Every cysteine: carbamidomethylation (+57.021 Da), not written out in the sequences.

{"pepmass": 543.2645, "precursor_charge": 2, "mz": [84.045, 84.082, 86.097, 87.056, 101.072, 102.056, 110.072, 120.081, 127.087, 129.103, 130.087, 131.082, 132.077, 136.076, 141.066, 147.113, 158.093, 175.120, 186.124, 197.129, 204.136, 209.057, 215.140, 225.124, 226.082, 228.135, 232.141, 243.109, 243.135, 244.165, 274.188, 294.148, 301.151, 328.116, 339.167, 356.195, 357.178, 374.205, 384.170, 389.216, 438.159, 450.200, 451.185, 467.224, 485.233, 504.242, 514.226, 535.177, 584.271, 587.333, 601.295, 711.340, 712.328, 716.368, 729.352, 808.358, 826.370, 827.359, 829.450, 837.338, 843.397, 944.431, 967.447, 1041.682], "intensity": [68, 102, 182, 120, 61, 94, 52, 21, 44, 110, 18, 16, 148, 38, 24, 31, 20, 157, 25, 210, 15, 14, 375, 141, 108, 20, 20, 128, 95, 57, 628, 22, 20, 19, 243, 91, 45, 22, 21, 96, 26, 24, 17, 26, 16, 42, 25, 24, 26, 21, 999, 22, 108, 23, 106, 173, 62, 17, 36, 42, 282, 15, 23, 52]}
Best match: ELNQPDDVR
Conf.: high, 99%
Also possible: none
Mods: none; Formula: C44H72N14O18; Calculated monoisotopic mass: 1084.5149 Da; Error: -0.4 ppm; Measured neutral mass: 1084.514 Da; Order taken from the database: E1-L2
Assigned peaks:
| m/z | ion |
|---|---|
| 175.120 | y1 |
| 274.188 | y2 |
| 389.216 | y3 |
| 504.242 | y4 |
| 601.295 | y5 |
| 301.151 | y5²⁺ |
| 729.352 | y6 |
| 843.397 | y7 |
| 243.135 | b2 |
| 357.178 | b3 |
| 485.233 | b4 |
| 158.093 | y1-NH3 |
| 584.271 | y5-NH3 |
| 711.340 | y6-H2O |
| 712.328 | y6-NH3 |
| 826.370 | y7-NH3 |
| 225.124 | b2-H2O |
| 339.167 | b3-H2O |
| 467.224 | b4-H2O |
| 102.056 | a1 |
| 215.140 | a2 |
| 228.135 | int LN |
| 243.109 | int NQ |
| 328.116 | int PDD |
| 356.195 | int LNQ |
| 84.045 | imm(E-H2O) |
| 86.097 | imm(L/I) |
| 87.056 | imm(N) |
| 101.072 | imm(Q) |

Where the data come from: Species of origin: Enterobacter cloacae. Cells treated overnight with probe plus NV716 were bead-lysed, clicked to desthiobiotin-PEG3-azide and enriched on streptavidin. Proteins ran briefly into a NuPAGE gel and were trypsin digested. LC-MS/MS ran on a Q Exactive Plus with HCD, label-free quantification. The sample: strain: ATCC 23355; material: cell lysate; extract: streptavidin enrichment of click-labelled proteins. Proteins were digested with trypsin. The measurements were made on Q Exactive Plus. The software merged each recognised isotope cluster into one peak at charge 1.